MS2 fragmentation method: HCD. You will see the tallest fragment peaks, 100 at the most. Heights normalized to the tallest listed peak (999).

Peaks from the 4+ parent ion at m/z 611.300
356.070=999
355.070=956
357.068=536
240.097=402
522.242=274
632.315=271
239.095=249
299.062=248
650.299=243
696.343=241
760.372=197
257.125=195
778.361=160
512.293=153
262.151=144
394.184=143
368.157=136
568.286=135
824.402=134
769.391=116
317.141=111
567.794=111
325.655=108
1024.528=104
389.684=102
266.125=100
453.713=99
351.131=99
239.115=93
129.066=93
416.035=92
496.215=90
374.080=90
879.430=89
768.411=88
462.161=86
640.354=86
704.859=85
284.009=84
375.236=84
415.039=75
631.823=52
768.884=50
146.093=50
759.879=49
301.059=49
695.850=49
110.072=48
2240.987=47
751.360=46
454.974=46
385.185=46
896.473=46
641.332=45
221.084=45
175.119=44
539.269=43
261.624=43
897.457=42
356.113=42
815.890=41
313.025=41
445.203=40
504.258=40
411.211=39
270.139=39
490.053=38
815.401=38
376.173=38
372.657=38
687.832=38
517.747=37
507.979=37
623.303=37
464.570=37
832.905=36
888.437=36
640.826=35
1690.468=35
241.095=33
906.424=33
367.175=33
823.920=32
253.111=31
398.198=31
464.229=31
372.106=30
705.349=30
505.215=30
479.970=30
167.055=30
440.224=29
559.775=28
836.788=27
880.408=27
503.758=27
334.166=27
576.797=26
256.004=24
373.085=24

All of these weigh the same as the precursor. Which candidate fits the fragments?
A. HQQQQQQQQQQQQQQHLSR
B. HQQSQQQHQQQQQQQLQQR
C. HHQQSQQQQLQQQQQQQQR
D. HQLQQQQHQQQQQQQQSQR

Chosen: A (HQQQQQQQQQQQQQQHLSR). Matching the b and y ions to the spectrum gives 24 for A, 3 for B, 3 for C and 2 for D.

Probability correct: 0.99
Interpreted peaks:
m/z 110.072: imm H
m/z 175.119: y1
m/z 253.111: b4-NH3^2+
m/z 257.125: internal-QQ
m/z 261.624: b4^2+
m/z 262.151: y2
m/z 266.125: b2
m/z 317.141: b5-NH3^2+
m/z 325.655: b5^2+
m/z 375.236: y3
m/z 376.173: b3-H2O
m/z 385.185: internal-QQQ
m/z 389.684: b6^2+
m/z 394.184: b3
m/z 440.224: y7-NH3^2+
m/z 445.203: b7-NH3^2+
m/z 453.713: b7^2+
m/z 503.758: y8-H2O^2+
m/z 504.258: y8-NH3^2+
m/z 505.215: b4-NH3
m/z 512.293: y4
m/z 517.747: b8^2+
m/z 522.242: b4
m/z 567.794: y9-H2O^2+
m/z 568.286: y9-NH3^2+
m/z 576.797: y9^2+
m/z 631.823: y10-H2O^2+
m/z 632.315: y10-NH3^2+
m/z 640.354: y5
m/z 640.826: y10^2+
m/z 641.332: y10^2+ isotope
m/z 650.299: b5
m/z 695.850: y11-H2O^2+
m/z 696.343: y11-NH3^2+
m/z 704.859: y11^2+
m/z 759.879: y12-H2O^2+
m/z 760.372: y12-NH3^2+
m/z 768.411: y6
m/z 768.884: y12^2+
m/z 778.361: b6
m/z 823.920: y13-H2O^2+
m/z 824.402: y13-NH3^2+
m/z 832.905: y13^2+
m/z 888.437: y14-NH3^2+
m/z 896.473: y7
m/z 906.424: b7
m/z 1024.528: y8